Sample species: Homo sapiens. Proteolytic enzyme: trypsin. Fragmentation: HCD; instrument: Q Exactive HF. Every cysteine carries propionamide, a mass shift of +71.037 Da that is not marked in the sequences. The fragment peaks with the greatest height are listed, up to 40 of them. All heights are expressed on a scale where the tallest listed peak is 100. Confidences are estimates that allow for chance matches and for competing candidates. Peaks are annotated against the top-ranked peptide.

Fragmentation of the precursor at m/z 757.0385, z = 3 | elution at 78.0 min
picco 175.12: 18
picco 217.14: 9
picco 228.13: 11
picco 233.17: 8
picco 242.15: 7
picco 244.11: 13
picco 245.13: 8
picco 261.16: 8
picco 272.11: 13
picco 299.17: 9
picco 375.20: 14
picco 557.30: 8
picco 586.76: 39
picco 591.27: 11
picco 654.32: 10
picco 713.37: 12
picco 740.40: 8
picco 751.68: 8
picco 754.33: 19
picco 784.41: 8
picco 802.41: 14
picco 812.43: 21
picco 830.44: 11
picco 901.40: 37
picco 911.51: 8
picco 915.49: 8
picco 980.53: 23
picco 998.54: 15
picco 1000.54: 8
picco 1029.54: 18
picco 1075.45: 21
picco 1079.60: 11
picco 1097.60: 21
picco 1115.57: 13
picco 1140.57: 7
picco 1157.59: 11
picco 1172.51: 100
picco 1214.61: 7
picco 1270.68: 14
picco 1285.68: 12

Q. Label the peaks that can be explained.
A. 1172.51 -> y9+; 586.76 -> y9++; 901.40 -> y7+; 980.53 -> b9-H2O+; 1075.45 -> y8+; 812.43 -> b7+; 1097.60 -> b10+; 754.33 -> y6+; 175.12 -> y1+; 998.54 -> b9+; 375.20 -> y3+; 272.11 -> int. PC; 244.11 -> int. PC-CO; 713.37 -> b6+; 1079.60 -> b10-H2O+; 591.27 -> y5+; 261.16 -> b5-H2O++; 911.51 -> b8+

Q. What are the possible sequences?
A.
* KPVVDCVVSVPCFYTDAER: 0.99

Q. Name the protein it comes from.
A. Heat shock 70 kDa protein 4 (HSPA4, P34932), residues 135 to 153.

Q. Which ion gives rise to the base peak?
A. The m/z 1172.51 peak is y9+, meaning the last 9 residues (PCFYTDAER), charge 1+.